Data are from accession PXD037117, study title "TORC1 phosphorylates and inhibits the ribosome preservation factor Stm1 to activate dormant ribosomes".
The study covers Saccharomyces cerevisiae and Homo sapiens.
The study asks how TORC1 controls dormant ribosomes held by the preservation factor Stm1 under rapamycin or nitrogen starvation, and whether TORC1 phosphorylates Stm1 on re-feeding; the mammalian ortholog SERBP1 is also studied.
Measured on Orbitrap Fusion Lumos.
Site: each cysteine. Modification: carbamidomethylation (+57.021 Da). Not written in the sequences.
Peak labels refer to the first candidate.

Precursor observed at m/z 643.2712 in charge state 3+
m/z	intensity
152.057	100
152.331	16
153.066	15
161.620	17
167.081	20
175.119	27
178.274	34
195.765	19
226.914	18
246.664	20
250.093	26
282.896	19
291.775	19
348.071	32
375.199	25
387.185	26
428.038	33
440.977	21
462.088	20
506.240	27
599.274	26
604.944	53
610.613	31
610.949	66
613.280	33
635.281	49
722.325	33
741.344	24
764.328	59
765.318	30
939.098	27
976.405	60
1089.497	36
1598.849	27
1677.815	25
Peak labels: 175.119 -> y1 | 375.199 -> y3 | 506.240 -> y4 | 635.281 -> y5 | 764.328 -> y6 | 387.185 -> b3 | 613.280 -> b5 | 741.344 -> b6 | 976.405 -> y8-H3PO4 | 1089.497 -> y9-H3PO4 | 722.325 -> y12-H3PO4++ | 610.613 -> p-H3PO4+++ | 610.949 -> p-H3PO4+++ isotope | 765.318 -> y6 isotope
Match: KEEPEQLT[+79.9663]EEEMAER
ID confidence: 99%
PTMs: phosphorylation on T8
Chemical formula: C75H123N20O35PS
Calculated mass: 1926.7918 Da
Error: -0.0 ppm
Explained intensity: 47%
Bonds covered: 8 of 14
Neutral mass: 1926.792 Da
Stretches of unproven order: K1-E3, P4-E5, L7-E9, A13-E14